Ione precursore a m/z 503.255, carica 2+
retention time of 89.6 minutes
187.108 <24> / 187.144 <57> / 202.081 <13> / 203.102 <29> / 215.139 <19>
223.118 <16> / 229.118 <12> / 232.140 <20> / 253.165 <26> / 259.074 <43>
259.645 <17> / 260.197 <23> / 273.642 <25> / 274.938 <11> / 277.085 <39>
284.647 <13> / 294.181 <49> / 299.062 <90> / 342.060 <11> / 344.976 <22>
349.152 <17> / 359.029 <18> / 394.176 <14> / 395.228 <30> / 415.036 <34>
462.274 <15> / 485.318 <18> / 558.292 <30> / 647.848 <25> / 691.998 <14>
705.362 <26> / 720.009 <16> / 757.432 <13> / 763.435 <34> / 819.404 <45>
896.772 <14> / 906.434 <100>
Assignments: y2 = 294.18, y3 = 395.23, y4 = 558.29, y5 = 705.36, y6 = 819.40, y7 = 906.43, b2 = 187.11, SNF internal = 349.15
Call: VSNFYTFK
Confidence: near certain, 99%
Share of listed intensity explained: 32% | Bonds covered: 6 of 7 | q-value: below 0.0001 | Order not fixed by the main ion series: F7-K8

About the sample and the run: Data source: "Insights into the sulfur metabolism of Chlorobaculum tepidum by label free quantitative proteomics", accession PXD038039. The sample was obtained from Chlorobaculum tepidum TLS. Sample conditions: material: whole cell lysate; time: 20 hours post incubation. Cleavage enzyme: trypsin. Fragmentation was done with HCD.